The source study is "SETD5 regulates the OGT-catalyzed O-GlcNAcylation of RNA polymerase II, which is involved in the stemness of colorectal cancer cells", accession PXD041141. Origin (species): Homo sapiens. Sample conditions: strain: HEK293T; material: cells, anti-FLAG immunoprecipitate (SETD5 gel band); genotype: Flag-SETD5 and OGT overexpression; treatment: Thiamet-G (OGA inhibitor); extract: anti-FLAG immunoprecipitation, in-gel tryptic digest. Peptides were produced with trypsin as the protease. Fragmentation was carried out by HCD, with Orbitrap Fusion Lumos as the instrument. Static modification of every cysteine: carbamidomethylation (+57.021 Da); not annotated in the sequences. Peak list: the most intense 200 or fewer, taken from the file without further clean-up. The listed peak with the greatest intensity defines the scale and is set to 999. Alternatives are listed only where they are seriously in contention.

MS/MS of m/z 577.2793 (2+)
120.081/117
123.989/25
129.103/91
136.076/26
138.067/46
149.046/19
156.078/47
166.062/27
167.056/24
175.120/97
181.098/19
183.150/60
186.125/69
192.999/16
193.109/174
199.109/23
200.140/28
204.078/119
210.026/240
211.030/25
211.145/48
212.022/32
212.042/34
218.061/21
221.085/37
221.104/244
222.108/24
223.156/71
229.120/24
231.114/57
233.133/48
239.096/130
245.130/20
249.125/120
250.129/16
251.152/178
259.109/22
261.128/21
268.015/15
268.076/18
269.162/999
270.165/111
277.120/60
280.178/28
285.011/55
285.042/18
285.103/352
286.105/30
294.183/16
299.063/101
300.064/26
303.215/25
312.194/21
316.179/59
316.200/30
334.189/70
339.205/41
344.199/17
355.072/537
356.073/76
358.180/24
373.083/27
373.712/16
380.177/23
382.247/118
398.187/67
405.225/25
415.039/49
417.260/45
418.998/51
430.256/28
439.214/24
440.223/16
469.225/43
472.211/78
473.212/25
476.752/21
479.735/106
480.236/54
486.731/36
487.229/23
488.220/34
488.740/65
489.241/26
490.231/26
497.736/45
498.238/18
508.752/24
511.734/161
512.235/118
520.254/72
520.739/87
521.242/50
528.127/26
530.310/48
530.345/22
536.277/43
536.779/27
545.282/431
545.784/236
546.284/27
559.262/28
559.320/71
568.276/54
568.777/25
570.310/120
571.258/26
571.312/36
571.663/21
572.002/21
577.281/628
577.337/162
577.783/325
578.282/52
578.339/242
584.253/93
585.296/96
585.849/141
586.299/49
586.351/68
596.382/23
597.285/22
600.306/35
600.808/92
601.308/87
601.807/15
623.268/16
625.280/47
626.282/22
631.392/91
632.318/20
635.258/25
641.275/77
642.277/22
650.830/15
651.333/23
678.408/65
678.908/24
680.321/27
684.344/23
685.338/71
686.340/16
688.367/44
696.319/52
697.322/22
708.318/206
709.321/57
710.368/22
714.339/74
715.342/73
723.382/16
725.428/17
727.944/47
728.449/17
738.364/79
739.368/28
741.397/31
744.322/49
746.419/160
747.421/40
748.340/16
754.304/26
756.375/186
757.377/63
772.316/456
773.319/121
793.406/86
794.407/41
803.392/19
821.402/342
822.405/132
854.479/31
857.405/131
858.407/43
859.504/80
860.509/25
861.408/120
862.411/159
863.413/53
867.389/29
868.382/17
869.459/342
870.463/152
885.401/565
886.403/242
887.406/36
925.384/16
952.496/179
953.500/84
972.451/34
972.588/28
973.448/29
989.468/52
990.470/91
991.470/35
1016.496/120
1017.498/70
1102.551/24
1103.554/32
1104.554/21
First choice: HM(+15.99)IADGMIHL
Certainty: 99%
Other contenders: none
Molecular formula: C49H80N14O14S2
Theoretical neutral mass: 1152.5420 Da
Precursor error: +1.8 ppm
Matched intensity: 54%
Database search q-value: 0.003
Protein match: Histone-lysine N-methyltransferase SETD5 (SETD5, Q9C0A6)
Protein positions: 362-371
Organism: Homo sapiens
Precursor neutral mass: 1152.544 Da
Order not fixed by the main ion series: none
Interpreted peaks:
269.162 y2
577.281 precursor^2
885.401 b8
772.316 b7
545.282 precursor-CH4SO^2
285.103 b2
821.402 b8-CH4SO
869.459 y8
577.783 precursor^2 13C
221.104 b2-CH4SO
886.403 b8 13C
545.784 precursor-CH4SO^2 13C
708.318 b7-CH4SO
756.375 y7
952.496 y9-CH4SO
251.152 y2-H2O
511.734 b9^2
870.463 y8 13C
822.405 b8-CH4SO 13C
857.405 a8
773.319 b7 13C
1016.496 y9
570.310 y5
512.235 b9^2 13C
382.247 y3
270.165 y2 13C
584.253 b5
953.500 y9-CH4SO 13C
738.364 y7-H2O
641.275 b6
520.254 b5-CH4SO
685.338 y6
1017.498 y9 13C
334.189 b3-CH4SO
398.187 b3
757.377 y7 13C
709.321 b7-CH4SO 13C
568.276 precursor-H2O^2
578.282 precursor^2 13C2
744.322 a7
469.225 b4
858.407 a8 13C
571.312 y5 13C
887.406 b8 13C2
286.105 b2 13C
867.389 b8-H2O
739.368 y7-H2O 13C
546.284 precursor-CH4SO^2 13C2
754.304 b7-H2O
405.225 b4-CH4SO
568.777 precursor-H2O^2 13C
222.108 b2-CH4SO 13C
508.752 y9^2
439.214 internal GMIH
380.177 b3-H2O
642.277 b6 13C
476.752 y9-CH4SO^2
623.268 b6-H2O
686.340 y6 13C